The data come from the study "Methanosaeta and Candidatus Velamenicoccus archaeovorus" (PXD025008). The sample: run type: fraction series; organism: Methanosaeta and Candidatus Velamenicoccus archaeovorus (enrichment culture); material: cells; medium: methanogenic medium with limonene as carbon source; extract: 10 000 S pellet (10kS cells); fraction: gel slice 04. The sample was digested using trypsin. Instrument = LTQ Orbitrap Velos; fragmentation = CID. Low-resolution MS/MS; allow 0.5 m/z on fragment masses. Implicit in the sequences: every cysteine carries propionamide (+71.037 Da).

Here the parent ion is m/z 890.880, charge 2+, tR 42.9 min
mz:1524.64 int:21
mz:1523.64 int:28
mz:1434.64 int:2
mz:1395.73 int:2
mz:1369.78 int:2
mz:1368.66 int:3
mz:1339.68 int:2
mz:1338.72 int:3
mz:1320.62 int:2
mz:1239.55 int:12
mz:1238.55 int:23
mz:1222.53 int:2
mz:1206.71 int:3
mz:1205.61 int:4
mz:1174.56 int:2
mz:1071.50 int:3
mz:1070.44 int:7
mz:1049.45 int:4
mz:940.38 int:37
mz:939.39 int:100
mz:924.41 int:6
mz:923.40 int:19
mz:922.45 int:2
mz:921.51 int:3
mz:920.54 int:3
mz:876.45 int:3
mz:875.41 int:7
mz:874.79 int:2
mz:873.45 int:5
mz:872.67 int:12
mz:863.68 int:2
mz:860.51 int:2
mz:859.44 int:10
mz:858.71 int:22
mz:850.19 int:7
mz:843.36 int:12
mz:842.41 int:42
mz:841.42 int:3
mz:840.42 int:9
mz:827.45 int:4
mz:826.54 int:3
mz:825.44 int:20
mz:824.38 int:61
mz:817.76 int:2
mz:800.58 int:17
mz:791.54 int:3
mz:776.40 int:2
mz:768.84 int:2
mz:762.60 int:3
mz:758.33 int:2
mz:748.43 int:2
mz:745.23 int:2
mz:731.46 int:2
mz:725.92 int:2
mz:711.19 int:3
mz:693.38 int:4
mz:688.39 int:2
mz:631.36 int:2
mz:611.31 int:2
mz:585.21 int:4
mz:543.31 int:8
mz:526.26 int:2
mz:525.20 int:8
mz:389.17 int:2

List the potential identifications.
  EKPGMPAMPPGGGMGGM[Oxidation]Y | very high

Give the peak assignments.
- 745.23: y8+
- 939.39: y10+
- 1070.44: y11+
- 1238.55: y13+
- 1523.64: y16+
- 543.31: b5+
- 1338.72: b14+
- 1395.73: b15+
- 800.58: b17++
- 525.20: b5-H2O+
- 693.38: b7-H2O+
- 824.38: b8-H2O+
- 921.51: b9-H2O+
- 1320.62: b14-H2O+
- 1434.64: b16-H2O+
- 842.41: b8+ or y9+
- 940.38: y10+ isotope
- 1071.50: y11+ isotope
- 1239.55: y13+ isotope
- 1339.68: b14+ isotope
- 1524.64: y16+ isotope

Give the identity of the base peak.
m/z 939.39 is labelled y10+, which refers to the last 10 residues (PPGGGMGGMY), charge 1+.

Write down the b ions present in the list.
b5, b14, b15 and b17.

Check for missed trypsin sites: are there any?
No, none.